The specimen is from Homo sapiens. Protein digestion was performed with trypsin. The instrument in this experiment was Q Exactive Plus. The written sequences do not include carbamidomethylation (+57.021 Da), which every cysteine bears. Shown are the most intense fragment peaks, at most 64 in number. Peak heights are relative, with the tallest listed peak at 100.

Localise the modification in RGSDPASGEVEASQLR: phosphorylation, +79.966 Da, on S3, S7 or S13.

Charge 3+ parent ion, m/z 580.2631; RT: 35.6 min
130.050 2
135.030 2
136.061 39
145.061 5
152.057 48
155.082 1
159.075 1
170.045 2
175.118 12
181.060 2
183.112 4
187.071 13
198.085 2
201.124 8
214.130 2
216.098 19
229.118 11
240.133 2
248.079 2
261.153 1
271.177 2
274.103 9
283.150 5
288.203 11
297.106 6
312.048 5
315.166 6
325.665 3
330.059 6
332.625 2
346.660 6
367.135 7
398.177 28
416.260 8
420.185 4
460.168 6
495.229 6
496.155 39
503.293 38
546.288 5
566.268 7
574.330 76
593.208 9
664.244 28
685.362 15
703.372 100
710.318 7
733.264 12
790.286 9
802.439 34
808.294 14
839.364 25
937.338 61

RGS(+79.97)DPASGEVEASQLR, modified at S3. The ion evidence from b4 at 496.155, b5 at 593.208 and b6 at 664.244 matches a modified S3 and not a modification on S7. The ion evidence from y5 at 574.330, y6 at 703.372 and b9 at 937.338 matches a modified S3 and not a modification on S13.

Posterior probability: 99%
Fragment ions: 175.118 [y1] | 288.203 [y2] | 416.260 [y3] | 503.293 [y4] | 574.330 [y5] | 703.372 [y6] | 802.439 [y7] | 214.130 [b2] | 496.155 [b4] | 593.208 [b5] | 297.106 [b5(2+)] | 664.244 [b6] | 332.625 [b6(2+)] | 808.294 [b8] | 937.338 [b9] | 271.177 [y2-17] | 685.362 [y6-18] | 283.150 [b3-98] | 398.177 [b4-98] | 495.229 [b5-98] | 566.268 [b6-98] | 733.264 [b7-18] | 367.135 [b7-18(2+)] | 710.318 [b8-98] | 790.286 [b8-18] | 839.364 [b9-98] | 420.185 [b9-98(2+)] | 460.168 [b9-18(2+)] | 145.061 [internal-SG] | 159.075 [internal-AS] | 187.071 [internal-GE] | 198.085 [internal-SQ-18] | 201.124 [internal-EV-28] | 216.098 [internal-SQ] | 229.118 [internal-EV] | 274.103 [internal-SGE]